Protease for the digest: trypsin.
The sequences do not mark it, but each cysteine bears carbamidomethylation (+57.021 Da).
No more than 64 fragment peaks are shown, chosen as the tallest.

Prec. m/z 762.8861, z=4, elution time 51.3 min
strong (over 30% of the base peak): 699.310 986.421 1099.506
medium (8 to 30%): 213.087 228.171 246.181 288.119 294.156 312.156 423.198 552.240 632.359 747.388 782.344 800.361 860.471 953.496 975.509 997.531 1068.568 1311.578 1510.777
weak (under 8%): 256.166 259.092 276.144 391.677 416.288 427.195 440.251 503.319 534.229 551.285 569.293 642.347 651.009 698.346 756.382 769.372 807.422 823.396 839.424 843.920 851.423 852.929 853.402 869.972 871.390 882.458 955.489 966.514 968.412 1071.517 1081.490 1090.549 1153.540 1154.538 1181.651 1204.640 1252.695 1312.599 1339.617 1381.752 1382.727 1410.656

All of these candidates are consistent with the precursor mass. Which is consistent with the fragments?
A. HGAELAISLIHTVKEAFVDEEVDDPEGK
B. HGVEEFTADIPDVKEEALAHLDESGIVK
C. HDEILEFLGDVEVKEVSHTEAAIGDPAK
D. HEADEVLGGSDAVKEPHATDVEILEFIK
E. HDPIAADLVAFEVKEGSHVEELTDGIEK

B (HGVEEFTADIPDVKEEALAHLDESGIVK). For the b and y ions, the match counts are 0 for A, 22 for B, 1 for C, 1 for D and 0 for E.

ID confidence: 99%
Peak labels: [(986.421, "b9"), (699.310, "b6"), (1099.506, "b10"), (213.087, "internal-PD"), (552.240, "b5"), (747.388, "y7"), (860.471, "y8"), (246.181, "y2"), (997.531, "y9"), (288.119, "internal-TAD"), (1068.568, "y10"), (975.509, "y18^2"), (228.171, "y2-H2O"), (800.361, "b7"), (312.156, "internal-PDV"), (782.344, "b7-H2O"), (632.359, "y6"), (1510.777, "y14"), (423.198, "b4"), (294.156, "b3"), (1311.578, "b12"), (871.390, "b8"), (276.144, "b3-H2O"), (503.319, "y5"), (968.412, "b9-H2O"), (1071.517, "a10"), (256.166, "internal-ALA"), (1252.695, "y12"), (391.677, "b7-H2O^2"), (1410.656, "b13"), (1181.651, "y11"), (1081.490, "b10-H2O"), (427.195, "b8-H2O^2"), (416.288, "y4"), (534.229, "b5-H2O"), (569.293, "internal-PDVKE"), (440.251, "internal-PDVK"), (966.514, "y18-H2O^2"), (259.092, "internal-EE")]